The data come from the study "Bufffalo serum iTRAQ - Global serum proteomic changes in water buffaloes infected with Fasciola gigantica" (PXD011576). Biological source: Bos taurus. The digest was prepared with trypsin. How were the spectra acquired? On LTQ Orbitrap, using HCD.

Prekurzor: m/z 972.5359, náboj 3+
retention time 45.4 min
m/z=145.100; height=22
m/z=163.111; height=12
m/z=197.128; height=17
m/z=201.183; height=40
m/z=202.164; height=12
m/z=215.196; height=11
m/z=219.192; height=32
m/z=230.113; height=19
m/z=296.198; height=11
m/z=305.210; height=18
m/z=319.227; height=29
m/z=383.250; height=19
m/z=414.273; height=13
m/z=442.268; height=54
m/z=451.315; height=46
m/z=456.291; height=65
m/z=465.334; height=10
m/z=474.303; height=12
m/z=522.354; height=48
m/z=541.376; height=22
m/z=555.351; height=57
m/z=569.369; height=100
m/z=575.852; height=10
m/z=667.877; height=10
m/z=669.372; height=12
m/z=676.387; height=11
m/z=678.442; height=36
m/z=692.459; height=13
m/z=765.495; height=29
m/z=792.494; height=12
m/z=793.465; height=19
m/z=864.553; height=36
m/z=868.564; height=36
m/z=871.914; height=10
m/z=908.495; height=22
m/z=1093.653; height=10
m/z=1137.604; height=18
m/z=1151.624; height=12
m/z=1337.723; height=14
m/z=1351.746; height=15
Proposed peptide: not identified